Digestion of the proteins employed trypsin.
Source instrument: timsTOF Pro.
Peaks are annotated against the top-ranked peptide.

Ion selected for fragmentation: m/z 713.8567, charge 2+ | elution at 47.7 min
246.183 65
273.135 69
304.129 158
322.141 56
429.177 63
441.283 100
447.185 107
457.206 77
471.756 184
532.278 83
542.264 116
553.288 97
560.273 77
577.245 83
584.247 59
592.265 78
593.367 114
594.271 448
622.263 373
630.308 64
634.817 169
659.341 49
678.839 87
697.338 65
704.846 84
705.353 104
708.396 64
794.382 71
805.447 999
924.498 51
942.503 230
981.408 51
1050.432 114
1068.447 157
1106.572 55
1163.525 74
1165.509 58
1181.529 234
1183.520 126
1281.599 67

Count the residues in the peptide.
12 residues.

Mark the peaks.
246.18: y(2) | 708.40: y(6) | 805.45: y(7) | 942.50: y(8) | 471.76: y(8)²⁺ | 553.29: y(9)²⁺ | 634.82: y(10)²⁺ | 322.14: b(3) | 622.26: b(5) | 1068.45: b(9) | 1181.53: b(10) | 924.50: y(8)-H2O | 304.13: b(3)-H2O | 1050.43: b(9)-H2O | 1163.53: b(10)-H2O | 594.27: a(5) | 704.85: prec-H2O²⁺ | 447.19: internal PSFD | 560.27: internal PSFDI | 659.34: internal PSFDIV | 705.35: prec-H2O²⁺ iso1

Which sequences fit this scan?
ASYYHPSFDIVK, high